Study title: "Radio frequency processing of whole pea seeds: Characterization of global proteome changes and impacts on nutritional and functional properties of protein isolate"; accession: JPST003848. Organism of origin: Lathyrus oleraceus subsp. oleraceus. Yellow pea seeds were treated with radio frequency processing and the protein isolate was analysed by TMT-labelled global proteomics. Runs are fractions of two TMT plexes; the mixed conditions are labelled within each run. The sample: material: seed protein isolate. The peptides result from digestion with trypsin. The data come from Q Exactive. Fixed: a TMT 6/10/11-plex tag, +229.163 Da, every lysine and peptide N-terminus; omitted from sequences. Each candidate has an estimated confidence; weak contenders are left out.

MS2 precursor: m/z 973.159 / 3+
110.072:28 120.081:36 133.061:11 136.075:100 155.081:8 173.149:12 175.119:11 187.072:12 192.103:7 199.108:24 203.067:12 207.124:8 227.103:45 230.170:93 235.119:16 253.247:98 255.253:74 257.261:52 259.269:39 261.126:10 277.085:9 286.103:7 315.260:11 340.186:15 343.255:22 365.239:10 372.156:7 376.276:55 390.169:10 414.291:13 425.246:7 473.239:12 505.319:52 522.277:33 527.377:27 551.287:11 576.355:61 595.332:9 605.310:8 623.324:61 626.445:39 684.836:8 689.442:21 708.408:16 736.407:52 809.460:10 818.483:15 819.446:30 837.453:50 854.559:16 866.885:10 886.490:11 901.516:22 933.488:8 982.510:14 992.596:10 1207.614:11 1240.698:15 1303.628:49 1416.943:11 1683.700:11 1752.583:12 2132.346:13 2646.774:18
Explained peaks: y1+ = 376.276; y2+ = 505.319; y3+ = 576.355; y4+ = 689.442; y5+ = 818.483; b2+ = 522.277; b3+ = 623.324; b4+ = 736.407; b5+ = 837.453; b9+ = 1303.628; y6-CH4SO+ = 901.516; y9-CH4SO+ = 1240.698; b3-H2O+ = 605.310; b5-H2O+ = 819.446; b6-H2O+ = 982.510; a1+ = 365.239; a3+ = 595.332; a5+ = 809.460; internal PE-CO = 199.108; internal SD = 203.067; internal PE = 227.103; internal LM[+15.9949] = 261.126; internal M[+15.9949]E = 277.085; internal PEL = 340.186; internal ELM[+15.9949]-H2O = 372.156; internal ELM[+15.9949] = 390.169; immonium F = 120.081; immonium Y = 136.075; tag ion = 230.170
Potential peptides:
1) YETITYTSDYFPELM[+15.9949]ELAEK (99%)
Chemical formula: C128[13C]8H203N23[15N]2O43S | Calculated mass: 2916.4396 Da | Share of listed intensity explained: 58% | Backbone bonds with an ion: 10 of 19 | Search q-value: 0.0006 | From protein: glutamate--tRNA ligase (KIW84_064246, A0A9D4WDU0) | Residues: 290-309 | Organism: Pisum sativum | Neutral mass: 2916.455 Da